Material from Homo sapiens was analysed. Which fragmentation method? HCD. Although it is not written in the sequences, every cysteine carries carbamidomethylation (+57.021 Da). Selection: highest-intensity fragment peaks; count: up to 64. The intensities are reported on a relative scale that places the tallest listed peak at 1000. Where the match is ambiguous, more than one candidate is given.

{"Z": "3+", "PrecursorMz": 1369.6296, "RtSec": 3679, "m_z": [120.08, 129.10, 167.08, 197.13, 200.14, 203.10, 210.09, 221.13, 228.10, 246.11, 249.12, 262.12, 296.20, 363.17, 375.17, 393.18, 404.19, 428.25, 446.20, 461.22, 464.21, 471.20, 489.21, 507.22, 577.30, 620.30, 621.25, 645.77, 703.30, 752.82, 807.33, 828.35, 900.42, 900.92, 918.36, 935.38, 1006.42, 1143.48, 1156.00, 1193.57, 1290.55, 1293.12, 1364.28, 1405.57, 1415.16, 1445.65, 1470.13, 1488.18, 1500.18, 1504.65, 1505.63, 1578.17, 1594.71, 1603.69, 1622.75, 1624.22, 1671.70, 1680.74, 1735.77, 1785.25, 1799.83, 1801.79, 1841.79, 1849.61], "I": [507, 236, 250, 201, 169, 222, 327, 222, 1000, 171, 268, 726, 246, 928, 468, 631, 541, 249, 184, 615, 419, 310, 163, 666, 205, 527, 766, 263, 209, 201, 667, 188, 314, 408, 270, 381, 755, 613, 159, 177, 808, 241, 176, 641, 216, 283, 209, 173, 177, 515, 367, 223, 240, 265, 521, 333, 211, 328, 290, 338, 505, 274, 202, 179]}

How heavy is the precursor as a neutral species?
First m/z − 1.00728, then × 3: 4105.867 Da.

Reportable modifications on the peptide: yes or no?
Yes, it has carbamylation on the N-terminus.

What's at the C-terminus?
K, lysine.

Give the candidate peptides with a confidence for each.
[Carbamyl]-TTFNIQDGPDFQDRVVNSETPVVVDFHAQWCGPCK
Assignment confidence: high, 99%

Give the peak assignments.
120.08 F immonium; 129.10 y1-H2O; 197.13 int(PV); 221.13 int(TF-CO); 228.10 b2-H2O; 246.11 b2; 249.12 int(TF); 262.12 int(FN); 296.20 int(PVV); 363.17 int(TFN); 375.17 b3-H2O; 393.18 b3; 404.19 y3; 461.22 y4; 471.20 int(DFHA); 489.21 b4-H2O; 507.22 b4; 620.30 b5; 621.25 y5; 645.77 y10++; 703.30 y11++; 807.33 y6; 900.42 y15++; 900.92 y15++ M+1; 918.36 y7-NH3; 935.38 y7; 1006.42 y8; 1143.48 y9; 1290.55 y10; 1293.12 y22++; 1405.57 y11; 1488.18 y25++; 1504.65 y12; 1622.75 y28++; 1735.77 y30-NH3++; 1799.83 y15